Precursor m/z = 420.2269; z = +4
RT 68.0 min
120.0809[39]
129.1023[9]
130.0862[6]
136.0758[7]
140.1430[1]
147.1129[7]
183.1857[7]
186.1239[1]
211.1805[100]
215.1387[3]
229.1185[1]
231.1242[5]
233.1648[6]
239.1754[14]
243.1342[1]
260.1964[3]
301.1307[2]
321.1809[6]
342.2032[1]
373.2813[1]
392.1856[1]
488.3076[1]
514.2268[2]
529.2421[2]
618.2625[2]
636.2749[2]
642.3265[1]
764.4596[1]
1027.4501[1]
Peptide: FLEDSGKHYLDLLK (90%)
Mods: none; Precursor error: +0.7 ppm; Matched intensity: 36%; Backbone bonds with an ion: 5 of 13; Protein match: Uncharacterized protein (TDE_0126, Q73RG2); Protein positions: 461-474; Protein's organism: Treponema denticola
Ions assigned:
120.0809[39] (imm(F))
129.1023[9] (y1-H2O)
130.0862[6] (y1-NH3)
136.0758[7] (imm(Y))
140.1430[1] (?)
147.1129[7] (y1)
183.1857[7] (?)
186.1239[1] (?)
211.1805[100] (?)
215.1387[3] (?)
229.1185[1] (?)
231.1242[5] (?)
233.1648[6] (a2)
239.1754[14] (?)
243.1342[1] (?)
260.1964[3] (y2)
301.1307[2] (?)
321.1809[6] (?)
342.2032[1] (internal-LDL)
373.2813[1] (y3)
392.1856[1] (?)
488.3076[1] (y4)
514.2268[2] (?)
529.2421[2] (internal-HYLD)
618.2625[2] (?)
636.2749[2] (?)
642.3265[1] (?)
764.4596[1] (y6)
1027.4501[1] (?)

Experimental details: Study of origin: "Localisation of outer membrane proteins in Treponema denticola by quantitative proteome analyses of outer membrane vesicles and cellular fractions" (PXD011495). The biological source of the sample is Treponema denticola ATCC 35405. Sample details: strain: ATCC 35405. Protein digestion was performed with trypsin. Measurements were performed with Q Exactive as the instrument.